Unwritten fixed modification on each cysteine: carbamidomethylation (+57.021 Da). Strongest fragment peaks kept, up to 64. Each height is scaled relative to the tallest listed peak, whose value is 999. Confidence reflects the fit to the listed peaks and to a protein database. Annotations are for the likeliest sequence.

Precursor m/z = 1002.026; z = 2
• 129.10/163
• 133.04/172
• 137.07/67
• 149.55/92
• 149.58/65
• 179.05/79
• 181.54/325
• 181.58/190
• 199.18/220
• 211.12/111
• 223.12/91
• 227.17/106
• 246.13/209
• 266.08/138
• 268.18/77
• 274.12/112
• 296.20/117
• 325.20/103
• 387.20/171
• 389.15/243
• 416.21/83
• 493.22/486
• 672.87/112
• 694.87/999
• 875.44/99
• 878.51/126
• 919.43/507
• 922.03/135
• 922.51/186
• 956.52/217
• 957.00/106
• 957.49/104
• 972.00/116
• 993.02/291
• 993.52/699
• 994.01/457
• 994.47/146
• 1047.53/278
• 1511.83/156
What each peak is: y1 = 179.05, y2 = 266.08, y4 = 493.22, y8 = 919.43, y9 = 1047.53, y12(2+) = 694.87, b2 = 227.17, b3 = 387.20, b8 = 956.52, a2 = 199.18, p-H2O(2+) = 993.02, p-NH3(2+) = 993.52, int. LC-CO = 246.13, int. LC = 274.12, int. CLD = 389.15, Imm-C(cam) = 133.04
Peptide: LLCLDGKRKPVTEARSC (99%)
Modified residues: only the fixed ones | Calculated mass: 2002.0452 Da | Share of listed intensity explained: 60% | Source protein: Lactotransferrin (LTF, P02788) | Protein's organism: Homo sapiens | Order taken from the database: L4-D5, G6-R8, P10-E13, A14-R15

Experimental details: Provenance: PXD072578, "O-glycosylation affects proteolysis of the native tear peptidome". Organism(s): Homo sapiens. Conditions of this sample: material: tear fluid; extract: endogenous peptides (10 kDa filtrate). The analysis was done without digesting the sample with a protease. Spectra were acquired by HCD fragmentation; the instrument was Orbitrap Eclipse.